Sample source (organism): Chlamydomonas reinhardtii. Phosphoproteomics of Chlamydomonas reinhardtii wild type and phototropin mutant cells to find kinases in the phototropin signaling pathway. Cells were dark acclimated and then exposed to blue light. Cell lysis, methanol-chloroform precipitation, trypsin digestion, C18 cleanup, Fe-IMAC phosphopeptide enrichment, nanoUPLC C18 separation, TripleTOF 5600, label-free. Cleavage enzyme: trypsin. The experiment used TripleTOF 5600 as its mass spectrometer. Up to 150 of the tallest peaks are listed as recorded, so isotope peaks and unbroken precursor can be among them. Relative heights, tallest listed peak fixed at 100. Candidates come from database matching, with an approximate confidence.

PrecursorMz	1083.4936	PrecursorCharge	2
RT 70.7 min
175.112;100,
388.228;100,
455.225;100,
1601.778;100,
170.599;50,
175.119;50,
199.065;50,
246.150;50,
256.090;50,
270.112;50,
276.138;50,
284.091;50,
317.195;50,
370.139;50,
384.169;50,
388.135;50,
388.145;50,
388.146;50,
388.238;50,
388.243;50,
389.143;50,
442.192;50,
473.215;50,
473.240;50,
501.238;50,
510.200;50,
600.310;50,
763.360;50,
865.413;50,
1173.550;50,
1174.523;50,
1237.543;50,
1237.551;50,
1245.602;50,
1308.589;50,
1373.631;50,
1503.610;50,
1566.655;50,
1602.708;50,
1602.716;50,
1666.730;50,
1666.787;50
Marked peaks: 175.119 -> y1 +R, 317.195 -> y3 +AA, 388.228 -> y4 +A, 1237.543 -> y11, 1308.589 -> y12 +A, 1566.655 -> y14 +EE, 388.146 -> b4, 501.238 -> b5 +I, 600.310 -> b6 +V, 1173.550 -> y11-CH4SO, 1373.631 -> y13-CH4SO, 370.139 -> b4-H2O, 473.240 -> a5, 388.135 -> internal-EEE
Top hit: DTNGIVEEASEEELM[Oxidation]DAAAR
Assignment confidence: 90%
Lower-ranked matches: n/a
Intensity explained: 33%
Cleavages seen: 8 of 19
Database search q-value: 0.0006
Protein's organism: Chlamydomonas reinhardtii
Precursor neutral mass: 2164.973 Da
Residues the ladder does not order: D1-G4, S10-D16